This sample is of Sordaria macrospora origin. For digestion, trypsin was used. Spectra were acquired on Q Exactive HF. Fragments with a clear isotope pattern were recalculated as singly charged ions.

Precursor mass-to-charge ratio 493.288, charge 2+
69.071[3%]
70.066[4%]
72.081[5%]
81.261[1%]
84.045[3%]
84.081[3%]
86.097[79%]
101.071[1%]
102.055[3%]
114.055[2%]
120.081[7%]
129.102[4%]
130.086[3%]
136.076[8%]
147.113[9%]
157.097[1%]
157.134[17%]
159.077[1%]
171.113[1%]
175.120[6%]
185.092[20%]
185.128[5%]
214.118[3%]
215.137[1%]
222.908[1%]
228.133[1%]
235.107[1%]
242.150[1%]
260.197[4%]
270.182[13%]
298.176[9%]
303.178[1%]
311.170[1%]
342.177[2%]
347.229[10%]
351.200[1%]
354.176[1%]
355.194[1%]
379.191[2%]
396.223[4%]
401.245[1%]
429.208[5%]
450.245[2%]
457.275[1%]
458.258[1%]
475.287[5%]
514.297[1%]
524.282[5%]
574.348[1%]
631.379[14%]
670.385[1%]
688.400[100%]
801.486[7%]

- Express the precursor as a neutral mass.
  A neutral mass of 984.561 Da follows from (m/z − 1.00728) × 2.

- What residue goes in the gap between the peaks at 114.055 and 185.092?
  Between the peaks lies a gap of 71.037, matching alanine (A), for which the residue mass is 71.037.

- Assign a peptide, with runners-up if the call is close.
  [+42.0106]-AAIGGVQSIK
Match confidence: firm

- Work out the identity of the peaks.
  147.11 y1, 260.20 y2, 347.23 y3, 475.29 y4, 631.38 y6, 688.40 y7, 801.49 y8, 401.25 y8 2+, 114.06 b1, 185.09 b2, 298.18 b3, 355.19 b4, 129.10 y1-H2O, 130.09 y1-NH3, 457.28 y4-H2O, 458.26 y4-NH3, 670.39 y7-H2O, 157.10 a2, 270.18 a3, 157.13 int(AI-CO), 171.11 int(IG), 185.13 int(AI), 214.12 int(GGV), 228.13 int(VQ), 242.15 int(AIG), 342.18 int(GGVQ), 72.08 imm. V, 84.05 imm. Q-NH3, 84.08 imm. K-NH3, 86.10 imm. L/I, 101.07 imm. Q

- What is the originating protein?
  Uncharacterized protein (SMACR_09071, A0A8S9A269), residues 2 to 11.

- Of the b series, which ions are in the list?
  b1, b2, b3 and b4.